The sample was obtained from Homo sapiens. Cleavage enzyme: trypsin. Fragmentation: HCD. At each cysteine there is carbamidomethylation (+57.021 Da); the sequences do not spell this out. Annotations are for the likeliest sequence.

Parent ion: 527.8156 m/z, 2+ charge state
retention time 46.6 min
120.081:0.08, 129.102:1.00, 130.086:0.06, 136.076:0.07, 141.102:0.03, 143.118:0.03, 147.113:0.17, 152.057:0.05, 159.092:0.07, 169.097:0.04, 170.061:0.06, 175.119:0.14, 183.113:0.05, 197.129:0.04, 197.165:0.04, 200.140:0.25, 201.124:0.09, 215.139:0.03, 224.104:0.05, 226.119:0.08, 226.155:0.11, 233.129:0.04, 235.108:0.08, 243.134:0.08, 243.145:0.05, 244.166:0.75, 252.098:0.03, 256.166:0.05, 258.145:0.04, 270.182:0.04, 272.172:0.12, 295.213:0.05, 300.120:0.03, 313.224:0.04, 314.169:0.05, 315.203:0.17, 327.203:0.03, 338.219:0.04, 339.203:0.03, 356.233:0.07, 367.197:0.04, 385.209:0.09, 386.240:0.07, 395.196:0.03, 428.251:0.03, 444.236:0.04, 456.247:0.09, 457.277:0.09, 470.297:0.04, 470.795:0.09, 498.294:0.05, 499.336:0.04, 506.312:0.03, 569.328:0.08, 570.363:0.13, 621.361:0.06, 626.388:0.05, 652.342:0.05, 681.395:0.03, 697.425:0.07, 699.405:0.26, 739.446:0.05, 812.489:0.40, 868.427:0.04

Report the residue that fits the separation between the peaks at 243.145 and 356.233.
Gap: 113.088 | Match: leucine or isoleucine (L/I) | Residue mass: 113.084

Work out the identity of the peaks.
147.113 y(1) +K | 244.166 y(2) +P | 315.203 y(3) +A | 386.240 y(4) +A | 457.277 y(5) +A | 570.363 y(6) +L | 699.405 y(7) +E | 812.489 y(8) +L | 470.795 y(9)++ +K | 243.145 b(2) +[+43.0058]-AK | 356.233 b(3) +L | 129.102 y(1)-H2O | 130.086 y(1)-NH3 | 226.155 y(2)-H2O | 681.395 y(7)-H2O | 226.119 b(2)-NH3 | 338.219 b(3)-H2O | 339.203 b(3)-NH3 | 256.166 LAA internal | 314.169 ELA internal | 327.203 LAAA internal | 385.209 ELAA internal

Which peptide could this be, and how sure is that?
[+43.0058]-AKLELAAAPK
Est. probability: 99%

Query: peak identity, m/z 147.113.
Assignment for m/z 147.113: y(1), i.e. the last residue (K), charge 1+.